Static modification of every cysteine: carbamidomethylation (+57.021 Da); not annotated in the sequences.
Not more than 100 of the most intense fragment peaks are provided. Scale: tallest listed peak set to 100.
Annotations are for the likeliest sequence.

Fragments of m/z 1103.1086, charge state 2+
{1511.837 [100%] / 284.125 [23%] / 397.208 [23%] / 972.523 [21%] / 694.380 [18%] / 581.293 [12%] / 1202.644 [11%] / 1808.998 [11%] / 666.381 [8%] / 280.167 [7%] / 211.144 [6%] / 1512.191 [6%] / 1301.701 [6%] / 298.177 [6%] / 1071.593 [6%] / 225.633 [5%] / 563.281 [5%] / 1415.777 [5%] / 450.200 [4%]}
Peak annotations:
y10	972.523
y11	1071.593
y12	1202.644
y13	1301.701
y15	1511.837
y18	1808.998
b2	211.144
b4	397.208
b6	581.293
b7	694.380
b6-H2O	563.281
a7	666.381
int PSI-H2O	280.167
int PAD	284.125
int PSI	298.177
Best hit: LPADPSIPIVMVGPGTGLAPFR, fairly high
Modified residues: none; Mass error: -0.0 ppm; Bond coverage: 8 of 21; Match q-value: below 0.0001; Protein: NADPH--cytochrome P450 reductase (A0A3Q7G913); Residues: 554-575; Neutral mass: 2204.203 Da

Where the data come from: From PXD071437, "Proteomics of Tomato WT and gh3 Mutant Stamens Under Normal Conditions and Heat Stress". Organism: Solanum lycopersicum. Proteomes of tomato Micro-Tom wild type and gh3 mutant stamens are compared. Stamens from 10 mm buds were sampled under normal conditions and after 5 days of heat stress. The design tests genotype and heat effects. Sample details: strain: Micro-Tom; material: stamens from 10 mm floral buds. The digest was prepared with trypsin. The instrument in this experiment was Q Exactive.